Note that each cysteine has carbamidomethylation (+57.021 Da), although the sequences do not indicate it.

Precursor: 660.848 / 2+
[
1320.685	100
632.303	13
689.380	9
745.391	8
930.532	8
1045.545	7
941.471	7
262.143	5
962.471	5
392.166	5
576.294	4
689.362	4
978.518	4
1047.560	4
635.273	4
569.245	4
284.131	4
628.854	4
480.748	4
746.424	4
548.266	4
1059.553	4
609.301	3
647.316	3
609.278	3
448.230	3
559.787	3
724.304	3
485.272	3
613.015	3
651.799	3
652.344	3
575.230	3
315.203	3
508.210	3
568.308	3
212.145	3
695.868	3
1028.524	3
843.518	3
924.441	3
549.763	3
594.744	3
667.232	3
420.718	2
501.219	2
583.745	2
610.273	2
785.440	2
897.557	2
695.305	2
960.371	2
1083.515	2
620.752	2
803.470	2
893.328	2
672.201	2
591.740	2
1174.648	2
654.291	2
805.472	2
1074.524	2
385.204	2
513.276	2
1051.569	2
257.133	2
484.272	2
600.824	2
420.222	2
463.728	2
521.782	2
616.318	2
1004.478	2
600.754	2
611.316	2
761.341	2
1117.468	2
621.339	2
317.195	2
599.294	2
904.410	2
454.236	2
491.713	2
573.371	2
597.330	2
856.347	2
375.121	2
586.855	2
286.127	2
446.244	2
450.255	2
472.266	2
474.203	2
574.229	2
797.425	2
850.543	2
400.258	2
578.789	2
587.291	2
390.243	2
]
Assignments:
y2 262.14
b9++ 480.75
b5-H2O 501.22
b6-CH4SO 568.31
y5 576.29
b6 632.30
p-NH3++ 652.34
y6 689.38
b7 745.39
y7-NH3 785.44
y9 930.53
y10-NH3 1028.52
y10 1045.55
b10 1059.55
p 1320.69
Interpretation: M(ox)KDAGLLQSVKD 0.99
PTMs: oxidation on M1
Chemical formula: C55H97N15O20S
Theoretical neutral mass: 1319.6755 Da
Intensity explained: 44%
Cleavages seen: 6 of 11
Observed mass: 1319.681 Da
Residues the ladder does not order: M1-K2, A4-L6, Q8-S9, K11-D12

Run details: Digestion was done with trypsin. The mass spectrometer was timsTOF Pro.